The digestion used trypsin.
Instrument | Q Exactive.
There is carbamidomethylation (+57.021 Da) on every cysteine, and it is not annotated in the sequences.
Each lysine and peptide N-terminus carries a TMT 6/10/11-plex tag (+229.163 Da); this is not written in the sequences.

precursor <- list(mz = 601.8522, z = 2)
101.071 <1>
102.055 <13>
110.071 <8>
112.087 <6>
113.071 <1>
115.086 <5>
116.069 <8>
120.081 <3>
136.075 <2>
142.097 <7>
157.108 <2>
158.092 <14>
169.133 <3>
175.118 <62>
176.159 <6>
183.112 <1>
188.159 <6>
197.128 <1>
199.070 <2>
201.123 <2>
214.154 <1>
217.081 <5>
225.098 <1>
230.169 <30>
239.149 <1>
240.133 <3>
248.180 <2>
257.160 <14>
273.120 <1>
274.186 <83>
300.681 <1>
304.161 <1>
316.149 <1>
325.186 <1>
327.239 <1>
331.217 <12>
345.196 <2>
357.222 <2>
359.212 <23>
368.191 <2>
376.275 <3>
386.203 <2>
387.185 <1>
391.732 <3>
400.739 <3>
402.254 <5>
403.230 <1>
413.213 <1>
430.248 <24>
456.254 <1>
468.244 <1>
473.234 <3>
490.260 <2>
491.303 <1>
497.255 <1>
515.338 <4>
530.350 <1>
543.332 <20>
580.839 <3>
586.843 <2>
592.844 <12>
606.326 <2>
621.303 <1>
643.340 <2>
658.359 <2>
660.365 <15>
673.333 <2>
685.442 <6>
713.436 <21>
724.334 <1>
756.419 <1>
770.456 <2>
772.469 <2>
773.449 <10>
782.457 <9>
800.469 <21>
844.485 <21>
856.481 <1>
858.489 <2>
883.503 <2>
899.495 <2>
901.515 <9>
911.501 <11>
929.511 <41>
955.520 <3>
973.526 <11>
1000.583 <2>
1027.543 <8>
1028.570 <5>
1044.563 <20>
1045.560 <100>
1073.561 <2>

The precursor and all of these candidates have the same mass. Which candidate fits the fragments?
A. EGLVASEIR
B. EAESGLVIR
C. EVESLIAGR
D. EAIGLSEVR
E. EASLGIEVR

D - EAIGLSEVR.

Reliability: 0.99
Peaks accounted for: 102.055 (imm(E)), 112.087 (imm(R-NH3)), 157.108 (y1-H2O), 158.092 (y1-NH3), 175.118 (y1), 183.112 (int(LS-H2O)), 199.070 (int(SE-H2O)), 201.123 (int(LS)), 217.081 (int(SE)), 230.169 (whole tag), 257.160 (y2-NH3), 274.186 (y2), 316.149 (int(SEV)), 331.217 (a1), 359.212 (b1), 386.203 (y3-NH3), 387.185 (int(GLSE)), 402.254 (a2), 403.230 (y3), 430.248 (b2), 473.234 (y4-NH3), 490.260 (y4), 515.338 (a3), 543.332 (b3), 592.844 (parent-H2O 2+), 643.340 (y6-NH3), 660.365 (y6), 685.442 (a5), 713.436 (b5), 756.419 (y7-NH3), 772.469 (a6), 773.449 (y7), 782.457 (b6-H2O), 800.469 (b6), 844.485 (y8), 901.515 (a7), 911.501 (b7-H2O), 929.511 (b7), 1000.583 (a8), 1028.570 (b8)